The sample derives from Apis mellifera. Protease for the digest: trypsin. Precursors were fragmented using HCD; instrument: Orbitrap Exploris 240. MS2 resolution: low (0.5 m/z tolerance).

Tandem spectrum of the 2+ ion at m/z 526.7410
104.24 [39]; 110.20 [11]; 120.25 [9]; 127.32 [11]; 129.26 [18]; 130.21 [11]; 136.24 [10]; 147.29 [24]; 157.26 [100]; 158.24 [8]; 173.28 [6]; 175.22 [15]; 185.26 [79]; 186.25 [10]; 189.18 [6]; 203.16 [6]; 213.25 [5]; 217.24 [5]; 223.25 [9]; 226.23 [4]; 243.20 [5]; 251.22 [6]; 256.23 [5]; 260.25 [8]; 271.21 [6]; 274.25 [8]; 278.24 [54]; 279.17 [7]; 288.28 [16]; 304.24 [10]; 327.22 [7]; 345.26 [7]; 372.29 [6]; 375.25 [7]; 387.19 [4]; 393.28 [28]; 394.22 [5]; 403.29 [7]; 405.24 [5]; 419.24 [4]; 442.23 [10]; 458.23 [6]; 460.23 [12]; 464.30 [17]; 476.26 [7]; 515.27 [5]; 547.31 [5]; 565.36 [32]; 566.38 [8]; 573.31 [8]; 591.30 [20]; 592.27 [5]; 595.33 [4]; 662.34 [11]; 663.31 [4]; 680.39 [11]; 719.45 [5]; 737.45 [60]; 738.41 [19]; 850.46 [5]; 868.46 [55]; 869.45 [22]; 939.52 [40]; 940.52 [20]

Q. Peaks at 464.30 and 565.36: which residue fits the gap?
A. A gap of 101.06 fits threonine (T), residue mass 101.05.

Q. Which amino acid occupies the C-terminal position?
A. Lysine, written K.

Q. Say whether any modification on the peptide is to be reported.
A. Nope.

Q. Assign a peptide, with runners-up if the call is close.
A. IAMGDTADMK (secure)

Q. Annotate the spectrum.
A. y(1)+ 147.29, y(2)+ 278.24, y(3)+ 393.28, y(4)+ 464.30, y(5)+ 565.36, y(6)+ 680.39, y(7)+ 737.45, y(8)+ 868.46, y(9)+ 939.52, b(2)+ 185.26, y(1)-H2O+ 129.26, y(2)-H2O+ 260.25, y(3)-H2O+ 375.25, y(5)-H2O+ 547.31, y(6)-H2O+ 662.34, y(7)-H2O+ 719.45, y(8)-H2O+ 850.46, a(2)+ 157.26, a(3)+ 288.28, a(4)+ 345.26, imm(M) 104.24, y(3)+ 13C 394.22, y(5)+ 13C 566.38, y(7)+ 13C 738.41, y(8)+ 13C 869.45, y(9)+ 13C 940.52

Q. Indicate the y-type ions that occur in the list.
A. y1, y2, y3, y4, y5, y6, y7, y8 and y9.

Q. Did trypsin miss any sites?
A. No missed cleavages.

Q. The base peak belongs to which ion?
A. m/z 157.26 is identified as a(2)+, representing the first 2 residues (IA), charge 1+, minus CO.

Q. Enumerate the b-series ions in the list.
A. b2.